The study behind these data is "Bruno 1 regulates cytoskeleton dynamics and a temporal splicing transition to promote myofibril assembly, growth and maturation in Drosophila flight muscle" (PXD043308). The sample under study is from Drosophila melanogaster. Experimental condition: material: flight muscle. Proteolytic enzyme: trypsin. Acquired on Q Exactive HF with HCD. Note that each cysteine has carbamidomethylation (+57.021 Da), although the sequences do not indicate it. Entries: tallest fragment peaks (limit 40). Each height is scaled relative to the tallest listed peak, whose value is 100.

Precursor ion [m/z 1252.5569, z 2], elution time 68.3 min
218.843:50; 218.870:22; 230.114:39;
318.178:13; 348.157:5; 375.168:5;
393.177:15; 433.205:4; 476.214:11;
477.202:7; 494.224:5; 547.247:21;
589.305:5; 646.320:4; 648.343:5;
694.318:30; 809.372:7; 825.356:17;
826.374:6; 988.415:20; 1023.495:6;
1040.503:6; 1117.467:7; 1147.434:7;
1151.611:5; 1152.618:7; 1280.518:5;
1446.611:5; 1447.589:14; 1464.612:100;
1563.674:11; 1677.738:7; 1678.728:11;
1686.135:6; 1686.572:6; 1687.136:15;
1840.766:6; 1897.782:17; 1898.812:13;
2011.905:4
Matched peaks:
* 318.18 = y3 +GNK
* 433.21 = y4 +D
* 547.25 = y5 +N
* 694.32 = y6 +F
* 825.36 = y7 +M
* 988.42 = y8 +Y
* 1117.47 = y9 +E
* 1280.52 = y10 +Y
* 1464.61 = y12 +PS
* 1563.67 = y13 +V
* 1677.74 = y14 +N
* 1840.77 = y15 +Y
* 1897.78 = y16 +G
* 230.11 = b2 +TQ
* 393.18 = b3 +Y
* 494.22 = b4 +T
* 1040.50 = b9
* 1446.61 = y12-H2O
* 1447.59 = y12-NH3
* 375.17 = b3-H2O
* 476.21 = b4-H2O
* 477.20 = b4-NH3
* 589.31 = b5-H2O
* 646.32 = b6-H2O
* 809.37 = b7-H2O
* 348.16 = internal-PSY
* 1678.73 = y14 13C
Possible peptides: {"TQYTLGYNVPSYEYMFNDGNK": "99%"}
Modifications: none | Elemental formula: C113H158N26O37S | Precursor mass error: -0.4 ppm | Backbone bonds with an ion: 16 of 20 | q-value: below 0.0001 | Observed mass: 2503.099 Da | Stretches of unproven order: T1-Q2, P10-S11, G19-K21